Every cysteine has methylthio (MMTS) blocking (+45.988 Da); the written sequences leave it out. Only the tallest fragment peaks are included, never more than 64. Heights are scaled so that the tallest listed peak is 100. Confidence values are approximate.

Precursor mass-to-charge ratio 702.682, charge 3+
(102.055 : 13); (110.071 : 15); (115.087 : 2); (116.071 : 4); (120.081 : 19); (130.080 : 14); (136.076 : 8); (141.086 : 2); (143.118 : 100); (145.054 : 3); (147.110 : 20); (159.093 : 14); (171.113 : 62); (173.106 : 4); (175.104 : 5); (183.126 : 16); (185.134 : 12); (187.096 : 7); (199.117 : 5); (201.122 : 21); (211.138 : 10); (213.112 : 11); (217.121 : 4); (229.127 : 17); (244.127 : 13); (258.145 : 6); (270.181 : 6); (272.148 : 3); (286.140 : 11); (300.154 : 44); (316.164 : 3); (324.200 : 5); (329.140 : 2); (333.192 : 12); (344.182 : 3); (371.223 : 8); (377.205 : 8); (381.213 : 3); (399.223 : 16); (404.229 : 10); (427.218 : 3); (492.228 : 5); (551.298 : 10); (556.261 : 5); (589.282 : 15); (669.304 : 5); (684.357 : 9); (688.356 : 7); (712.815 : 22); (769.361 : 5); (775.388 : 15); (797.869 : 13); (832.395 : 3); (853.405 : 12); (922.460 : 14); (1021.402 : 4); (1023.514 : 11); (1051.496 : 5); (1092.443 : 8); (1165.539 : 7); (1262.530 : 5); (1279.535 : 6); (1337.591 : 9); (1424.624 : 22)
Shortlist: {"GIEVIGISGDNEFSHFAWK": "99%"}
Modifications: none
Theoretical neutral mass: 2105.0218 Da
Intensity explained: 65%
Bond coverage: 16 of 18
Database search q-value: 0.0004
Neutral mass: 2105.024 Da
Order not shown by the fragments: G1-I2, G9-D10
Fragment ions: y_1+ = 147.110; y_2+ = 333.192; y_3+ = 404.229; y_4+ = 551.298; y_5+ = 688.356; y_6+ = 775.388; y_7+ = 922.460; y_8+ = 1051.496; y_9+ = 1165.539; y_11+ = 1337.591; y_11++ = 669.304; y_12+ = 1424.624; y_12++ = 712.815; y_13++ = 769.361; y_14++ = 797.869; b_2+ = 171.113; b_3+ = 300.154; b_4+ = 399.223; y_2-NH3+ = 316.164; b_4-H2O+ = 381.213; a_2+ = 143.118; internal-IS = 201.122; internal-GIS = 258.145; internal-VIG = 270.181; imm E = 102.055; imm H = 110.071; imm F = 120.081; imm W = 159.093

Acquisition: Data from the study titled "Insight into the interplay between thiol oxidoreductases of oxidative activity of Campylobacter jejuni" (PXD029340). This one is from Campylobacter jejuni subsp. jejuni 81116. The sample: strain: 81116; genome: CP000814; material: cells; extract: periplasmic proteins (osmotic shock, TCA precipitation); medium: BHI with 5% fetal bovine serum; time: 16-18 h; setting: microaerobic, 37 °C. Protein cleavage by trypsin. Tandem mass spectra were obtained on Q Exactive.